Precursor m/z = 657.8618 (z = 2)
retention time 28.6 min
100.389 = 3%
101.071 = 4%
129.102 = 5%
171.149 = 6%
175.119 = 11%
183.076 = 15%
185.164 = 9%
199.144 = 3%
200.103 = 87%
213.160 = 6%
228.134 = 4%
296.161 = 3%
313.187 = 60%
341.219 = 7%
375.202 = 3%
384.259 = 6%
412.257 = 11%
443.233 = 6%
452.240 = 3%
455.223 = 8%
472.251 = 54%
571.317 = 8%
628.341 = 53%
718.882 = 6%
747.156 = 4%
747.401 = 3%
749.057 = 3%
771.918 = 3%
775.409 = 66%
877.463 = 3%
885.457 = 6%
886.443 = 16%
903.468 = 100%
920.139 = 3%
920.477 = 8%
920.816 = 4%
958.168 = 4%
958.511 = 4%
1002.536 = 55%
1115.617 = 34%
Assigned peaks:
- y1 +R, 175.119
- y3 +AE, 375.202
- y4 +P, 472.251
- y5 +V, 571.317
- y6 +G, 628.341
- y7 +F, 775.409
- y8 +Q, 903.468
- y8^2+, 452.240
- y9 +V, 1002.536
- y10 +L, 1115.617
- b2 +AQ, 200.103
- b3 +L, 313.187
- b4 +V, 412.257
- y4-17, 455.223
- y8-18, 885.457
- y8-17, 886.443
- y8-18^2+, 443.233
- b2-17, 183.076
- b3-17, 296.161
- a4, 384.259
- int. LV-28, 185.164
- int. LV, 213.160
- int. VQ, 228.134
- int. QLV, 341.219
- imm. Q, 101.071
Potential peptides: {"AQLVQFGVPAER": "very strong"}
Monoisotopic mass: 1313.7092 Da; Share of listed intensity explained: 91%; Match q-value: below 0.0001; Protein: OmpA/MotB domain protein (Amuc_0682, B2UPY4); Protein positions: 388-399; Protein's organism: Akkermansia muciniphila; Measured neutral mass: 1313.709 Da

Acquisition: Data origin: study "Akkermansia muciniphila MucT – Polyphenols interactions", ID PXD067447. Sample organism: Akkermansia muciniphila ATCC BAA-835. The sample: strain: MucT (ATCC BAA-835); material: cells; medium: basal medium; treatment: vehicle control; time: 21 h. The protein sample was treated with trypsin for digestion. Peptides were fragmented with HCD and the spectra were recorded on Orbitrap Exploris 480.